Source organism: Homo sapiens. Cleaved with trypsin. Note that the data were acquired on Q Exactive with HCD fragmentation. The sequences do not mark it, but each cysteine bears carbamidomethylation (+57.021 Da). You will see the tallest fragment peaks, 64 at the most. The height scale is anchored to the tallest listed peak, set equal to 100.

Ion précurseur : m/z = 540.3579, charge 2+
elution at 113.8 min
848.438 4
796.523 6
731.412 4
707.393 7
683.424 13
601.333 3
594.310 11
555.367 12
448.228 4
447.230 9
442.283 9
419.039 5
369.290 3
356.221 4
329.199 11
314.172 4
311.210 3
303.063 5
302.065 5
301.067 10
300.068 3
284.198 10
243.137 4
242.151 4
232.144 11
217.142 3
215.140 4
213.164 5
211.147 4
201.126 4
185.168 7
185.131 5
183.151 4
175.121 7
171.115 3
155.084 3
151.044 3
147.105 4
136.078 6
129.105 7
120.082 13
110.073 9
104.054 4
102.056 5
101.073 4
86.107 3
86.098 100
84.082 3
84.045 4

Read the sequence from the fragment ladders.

Taking the precursor at m/z 540.3579 with its charge of 2+, we get a neutral mass of 1078.701 Da.

Reading from the C-terminal end, the y series starts at water plus a proton (19.018):
y1 175.121: +156.103 = R
y2 232.144: +57.023 = G
y3 329.199: +97.055 = P
y4 442.283: +113.084 = L/I
y5 555.367: +113.084 = L/I
y6 683.424: +128.057 = Q
y7 796.523: +113.099 = L/I
Last y -> MH+ (whole peptide): 283.19 = a gap that this step does not resolve

b series, N-terminal end first, starting from the mass of a proton (1.007):
b2 171.115: +170.108 = possibly A + V, or G + L/I (order not shown)
b3 284.198: +113.083 = L/I

The steps fix [170.108 Da]LLQLLPGR, where a mass stands for residues that they leave open. L is written for L/I.

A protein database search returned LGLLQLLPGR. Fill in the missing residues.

170.108 = LG (calculated 170.106)
Total: 1078.686 Da calculated, 1078.701 Da from the precursor.

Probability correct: 99%
Identified fragments: y1 at 175.12; y2 at 232.14; y3 at 329.20; y4 at 442.28; y5 at 555.37; y6 at 683.42; y7 at 796.52; b2 at 171.12; b3 at 284.20; int(PG) at 155.08; int(LP-CO) at 183.15; int(LP) at 211.15; int(LQ) at 242.15; immonium Q-NH3 at 84.05; immonium L/I at 86.10; immonium Q at 101.07